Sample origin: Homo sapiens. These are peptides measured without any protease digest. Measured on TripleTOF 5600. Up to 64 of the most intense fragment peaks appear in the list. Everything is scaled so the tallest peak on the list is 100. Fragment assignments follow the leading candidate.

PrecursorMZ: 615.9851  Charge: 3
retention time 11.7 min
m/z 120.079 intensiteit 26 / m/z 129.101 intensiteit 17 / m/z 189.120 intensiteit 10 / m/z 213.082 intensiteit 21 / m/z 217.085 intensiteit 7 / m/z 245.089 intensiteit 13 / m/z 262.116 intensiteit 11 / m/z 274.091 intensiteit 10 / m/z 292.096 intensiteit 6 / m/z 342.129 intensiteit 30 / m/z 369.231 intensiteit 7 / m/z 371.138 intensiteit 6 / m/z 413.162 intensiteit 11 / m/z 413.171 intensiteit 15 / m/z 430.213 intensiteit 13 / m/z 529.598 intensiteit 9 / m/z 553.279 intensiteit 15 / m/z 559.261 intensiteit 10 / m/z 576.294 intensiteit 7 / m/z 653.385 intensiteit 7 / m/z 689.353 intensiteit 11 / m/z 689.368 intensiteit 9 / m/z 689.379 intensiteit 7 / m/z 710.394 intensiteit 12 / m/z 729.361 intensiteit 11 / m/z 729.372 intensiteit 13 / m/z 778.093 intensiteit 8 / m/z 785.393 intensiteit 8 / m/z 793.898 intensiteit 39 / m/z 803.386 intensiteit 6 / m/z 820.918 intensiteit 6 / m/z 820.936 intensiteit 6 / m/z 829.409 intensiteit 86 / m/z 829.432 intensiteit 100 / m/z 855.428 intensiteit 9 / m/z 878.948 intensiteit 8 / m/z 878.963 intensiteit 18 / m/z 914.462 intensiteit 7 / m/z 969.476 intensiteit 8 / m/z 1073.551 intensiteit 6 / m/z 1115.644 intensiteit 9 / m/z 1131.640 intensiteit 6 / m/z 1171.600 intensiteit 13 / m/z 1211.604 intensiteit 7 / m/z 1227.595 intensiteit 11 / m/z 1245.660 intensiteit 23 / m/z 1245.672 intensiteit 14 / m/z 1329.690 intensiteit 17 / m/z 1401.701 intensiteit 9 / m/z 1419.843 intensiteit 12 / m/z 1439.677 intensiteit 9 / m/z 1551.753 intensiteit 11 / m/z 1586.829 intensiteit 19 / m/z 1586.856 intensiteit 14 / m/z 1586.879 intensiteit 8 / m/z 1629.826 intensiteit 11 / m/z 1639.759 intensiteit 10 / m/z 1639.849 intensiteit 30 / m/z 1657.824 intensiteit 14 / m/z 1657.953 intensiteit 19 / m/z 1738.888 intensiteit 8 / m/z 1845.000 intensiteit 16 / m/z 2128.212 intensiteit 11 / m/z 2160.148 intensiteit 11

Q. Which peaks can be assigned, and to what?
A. 120.079 -> imm F, 189.120 -> y_2, 245.089 -> b_2-NH3, 262.116 -> b_2, 342.129 -> int PDE, 413.171 -> int PDEA, 430.213 -> b_4-NH3, 559.261 -> b_5-NH3, 576.294 -> b_5, 689.368 -> b_6, 729.372 -> b_13²⁺, 785.393 -> b_7-H2O, 793.898 -> b_14²⁺, 803.386 -> b_7, 820.918 -> b_15-NH3²⁺, 829.409 -> b_15²⁺, 878.948 -> b_16²⁺, 914.462 -> b_8-NH3, 1131.640 -> b_10, 1245.660 -> b_11, 1439.677 -> b_13-H2O, 1586.829 -> b_14, 1629.826 -> a_15, 1639.849 -> b_15-H2O, 1657.824 -> b_15, 1738.888 -> b_16-H2O

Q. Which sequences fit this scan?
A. FNGKELNKSINPDEAVA (confidence 99%)

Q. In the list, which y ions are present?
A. y2.

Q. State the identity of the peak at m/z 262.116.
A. The annotation at m/z 262.116 is b_2, which stands for the first 2 residues (FN), charge 1+.